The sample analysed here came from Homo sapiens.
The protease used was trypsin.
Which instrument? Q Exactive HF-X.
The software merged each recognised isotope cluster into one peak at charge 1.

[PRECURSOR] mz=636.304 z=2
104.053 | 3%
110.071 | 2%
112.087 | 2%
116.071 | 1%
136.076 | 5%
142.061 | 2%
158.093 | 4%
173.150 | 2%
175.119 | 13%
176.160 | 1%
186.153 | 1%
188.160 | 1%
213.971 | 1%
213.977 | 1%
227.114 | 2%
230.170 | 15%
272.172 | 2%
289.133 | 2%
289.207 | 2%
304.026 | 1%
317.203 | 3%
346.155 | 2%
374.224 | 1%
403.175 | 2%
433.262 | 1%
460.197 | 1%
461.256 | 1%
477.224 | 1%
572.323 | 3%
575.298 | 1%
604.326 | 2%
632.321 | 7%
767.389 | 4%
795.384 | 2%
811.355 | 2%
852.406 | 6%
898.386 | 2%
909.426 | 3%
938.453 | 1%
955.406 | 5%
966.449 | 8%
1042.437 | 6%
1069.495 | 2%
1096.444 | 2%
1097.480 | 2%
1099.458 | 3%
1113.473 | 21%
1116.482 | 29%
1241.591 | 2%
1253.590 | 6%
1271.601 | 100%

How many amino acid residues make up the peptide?
Its length is 12 residues.

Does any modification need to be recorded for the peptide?
Yes, the peptide bears a TMT 6/10/11-plex tag on the N-terminus.

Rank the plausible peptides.
[+229.1629]-SGSGGGYGGGMR, confident

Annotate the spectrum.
{"104.053": "immonium M", "112.087": "immonium R-NH3", "136.076": "immonium Y", "158.093": "y1-NH3", "175.119": "y1", "230.170": "tag ion", "289.133": "y2-NH3", "289.207": "a1", "317.203": "b1", "346.155": "y3-NH3", "374.224": "b2", "403.175": "y4-NH3", "433.262": "a3", "460.197": "y5-NH3", "461.256": "b3", "477.224": "y5", "575.298": "b5", "604.326": "a6", "632.321": "b6", "767.389": "a7", "795.384": "b7", "811.355": "y9", "852.406": "b8", "898.386": "y10", "909.426": "b9", "938.453": "a10", "955.406": "y11", "966.449": "b10", "1069.495": "a11", "1097.480": "b11", "1271.601": "prec"}

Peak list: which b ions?
b1, b2, b3, b5, b6, b7, b8, b9, b10 and b11.

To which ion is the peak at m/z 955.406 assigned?
The ion y11 gives the peak at m/z 955.406; it corresponds to the last 11 residues (GSGGGYGGGMR), charge 1+.

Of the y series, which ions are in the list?
y1, y5, y9, y10 and y11.